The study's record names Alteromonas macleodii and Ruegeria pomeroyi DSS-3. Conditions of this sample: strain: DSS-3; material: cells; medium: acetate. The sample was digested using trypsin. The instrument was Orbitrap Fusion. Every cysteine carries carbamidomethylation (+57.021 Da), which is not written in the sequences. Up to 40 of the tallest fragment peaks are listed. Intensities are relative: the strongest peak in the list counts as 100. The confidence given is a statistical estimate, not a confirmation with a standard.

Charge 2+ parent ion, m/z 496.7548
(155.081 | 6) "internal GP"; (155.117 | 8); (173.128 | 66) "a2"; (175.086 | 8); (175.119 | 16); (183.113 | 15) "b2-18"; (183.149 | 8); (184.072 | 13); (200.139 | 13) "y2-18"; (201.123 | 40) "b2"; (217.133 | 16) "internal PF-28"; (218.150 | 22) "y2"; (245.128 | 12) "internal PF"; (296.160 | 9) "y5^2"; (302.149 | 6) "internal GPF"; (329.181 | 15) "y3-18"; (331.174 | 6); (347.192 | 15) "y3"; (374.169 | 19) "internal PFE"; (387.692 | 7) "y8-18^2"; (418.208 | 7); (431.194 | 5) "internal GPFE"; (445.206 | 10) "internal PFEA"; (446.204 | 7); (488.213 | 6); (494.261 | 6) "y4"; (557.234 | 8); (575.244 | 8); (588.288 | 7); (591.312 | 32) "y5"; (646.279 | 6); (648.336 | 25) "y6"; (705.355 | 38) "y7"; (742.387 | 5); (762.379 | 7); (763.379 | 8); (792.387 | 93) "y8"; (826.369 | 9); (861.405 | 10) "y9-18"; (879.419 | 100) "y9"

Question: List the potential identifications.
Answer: ISSGGPFEAK
Reliability: very high
Also possible: none